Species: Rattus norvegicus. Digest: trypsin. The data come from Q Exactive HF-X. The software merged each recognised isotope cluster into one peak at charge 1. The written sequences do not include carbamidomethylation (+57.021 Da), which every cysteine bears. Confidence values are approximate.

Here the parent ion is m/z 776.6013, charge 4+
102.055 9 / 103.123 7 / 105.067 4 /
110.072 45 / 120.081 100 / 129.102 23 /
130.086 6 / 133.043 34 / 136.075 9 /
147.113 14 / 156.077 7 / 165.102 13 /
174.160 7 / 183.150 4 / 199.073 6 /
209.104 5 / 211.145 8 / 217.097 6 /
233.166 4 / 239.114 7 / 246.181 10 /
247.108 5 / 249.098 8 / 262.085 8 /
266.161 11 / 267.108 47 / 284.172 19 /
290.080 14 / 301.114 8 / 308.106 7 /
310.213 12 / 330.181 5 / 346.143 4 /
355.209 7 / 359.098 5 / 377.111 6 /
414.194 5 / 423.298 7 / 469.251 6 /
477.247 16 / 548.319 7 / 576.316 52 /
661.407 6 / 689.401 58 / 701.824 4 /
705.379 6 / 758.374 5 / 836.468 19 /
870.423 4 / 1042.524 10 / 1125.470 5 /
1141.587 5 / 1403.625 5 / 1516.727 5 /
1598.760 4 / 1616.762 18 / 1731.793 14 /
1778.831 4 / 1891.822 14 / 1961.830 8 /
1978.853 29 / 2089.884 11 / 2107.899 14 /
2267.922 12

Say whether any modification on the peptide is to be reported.
No modifications to list.

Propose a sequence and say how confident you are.
HEPLVLFCESCDTLTCRDCQLNAHK - almost certain

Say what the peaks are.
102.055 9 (imm. E) / 103.123 7 (?) / 105.067 4 (?) /
110.072 45 (imm. H) / 120.081 100 (imm. F) / 129.102 23 (y(1)-18) /
130.086 6 (y(1)-17) / 133.043 34 (imm. C(cam)) / 136.075 9 (?) /
147.113 14 (y(1)) / 156.077 7 (?) / 165.102 13 (?) /
174.160 7 (?) / 183.150 4 (internal PL-28) / 199.073 6 (?) /
209.104 5 (internal AH) / 211.145 8 (internal PL) / 217.097 6 (?) /
233.166 4 (?) / 239.114 7 (a(2)) / 246.181 10 (?) /
247.108 5 (?) / 249.098 8 (b(2)-18) / 262.085 8 (internal TC) /
266.161 11 (y(2)-18) / 267.108 47 (b(2)) / 284.172 19 (y(2)) /
290.080 14 (internal CE) / 301.114 8 (?) / 308.106 7 (internal FC) /
310.213 12 (internal PLV) / 330.181 5 (?) / 346.143 4 (?) /
355.209 7 (y(3)) / 359.098 5 (?) / 377.111 6 (internal CES) /
414.194 5 (?) / 423.298 7 (internal PLVL) / 469.251 6 (y(4)) /
477.247 16 (b(4)) / 548.319 7 (a(5)) / 576.316 52 (b(5)) /
661.407 6 (a(6)) / 689.401 58 (b(6)) / 701.824 4 (y(11)^2) /
705.379 6 (?) / 758.374 5 (?) / 836.468 19 (b(7)) /
870.423 4 (y(7)) / 1042.524 10 (?) / 1125.470 5 (y(18)-18^2) /
1141.587 5 (?) / 1403.625 5 (?) / 1516.727 5 (?) /
1598.760 4 (y(13)-18) / 1616.762 18 (y(13)) / 1731.793 14 (y(14)) /
1778.831 4 (?) / 1891.822 14 (y(15)) / 1961.830 8 (y(16)-17) /
1978.853 29 (y(16)) / 2089.884 11 (y(17)-18) / 2107.899 14 (y(17)) /
2267.922 12 (y(18))